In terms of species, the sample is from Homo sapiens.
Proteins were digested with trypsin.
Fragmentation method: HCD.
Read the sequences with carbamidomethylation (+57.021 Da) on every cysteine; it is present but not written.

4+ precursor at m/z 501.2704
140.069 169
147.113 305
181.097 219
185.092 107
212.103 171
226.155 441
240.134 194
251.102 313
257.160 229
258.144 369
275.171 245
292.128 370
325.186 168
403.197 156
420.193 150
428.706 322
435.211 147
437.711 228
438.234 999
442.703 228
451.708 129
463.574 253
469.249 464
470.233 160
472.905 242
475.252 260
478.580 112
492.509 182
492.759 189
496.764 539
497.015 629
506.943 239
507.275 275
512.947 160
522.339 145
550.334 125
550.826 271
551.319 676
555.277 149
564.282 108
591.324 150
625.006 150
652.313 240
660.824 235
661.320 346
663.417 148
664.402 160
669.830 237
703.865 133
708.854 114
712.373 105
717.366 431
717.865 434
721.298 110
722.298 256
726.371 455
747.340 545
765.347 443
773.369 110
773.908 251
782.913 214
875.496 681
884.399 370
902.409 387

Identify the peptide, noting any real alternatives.
ETTRYNHPKPNLLYQK 99%

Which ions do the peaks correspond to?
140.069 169 unassigned
147.113 305 y1
181.097 219 unassigned
185.092 107 unassigned
212.103 171 int. PN
226.155 441 int. PK
240.134 194 unassigned
251.102 313 unassigned
257.160 229 y2-H2O
258.144 369 y2-NH3
275.171 245 y2
292.128 370 int. YQ
325.186 168 int. PNL
403.197 156 unassigned
420.193 150 unassigned
428.706 322 unassigned
435.211 147 unassigned
437.711 228 unassigned
438.234 999 y3
442.703 228 b7-H2O++
451.708 129 b7++
463.574 253 unassigned
469.249 464 unassigned
470.233 160 b4-H2O
472.905 242 unassigned
475.252 260 unassigned
478.580 112 unassigned
492.509 182 unassigned
492.759 189 unassigned
496.764 539 precursor-H2O++++
497.015 629 precursor-NH3++++
506.943 239 unassigned
507.275 275 unassigned
512.947 160 unassigned
522.339 145 unassigned
550.334 125 int. PKPNL
550.826 271 y9++
551.319 676 y4
555.277 149 b9-H2O++
564.282 108 b9++
591.324 150 y14+++
625.006 150 y15+++
652.313 240 unassigned
660.824 235 b11-H2O++
661.320 346 b11-NH3++
663.417 148 int. PKPNLL
664.402 160 y5
669.830 237 b11++
703.865 133 unassigned
708.854 114 unassigned
712.373 105 unassigned
717.366 431 b12-H2O++
717.865 434 b12-NH3++
721.298 110 unassigned
722.298 256 unassigned
726.371 455 b12++
747.340 545 b6-H2O
765.347 443 b6
773.369 110 unassigned
773.908 251 b13-H2O++
782.913 214 b13++
875.496 681 y7
884.399 370 b7-H2O
902.409 387 b7

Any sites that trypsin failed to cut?
1, after R4.

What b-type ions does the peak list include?
b6, b7, b9, b11, b12 and b13.

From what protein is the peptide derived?
G patch domain-containing protein 4 (GPATCH4, Q5T3I0), residues 93 to 108.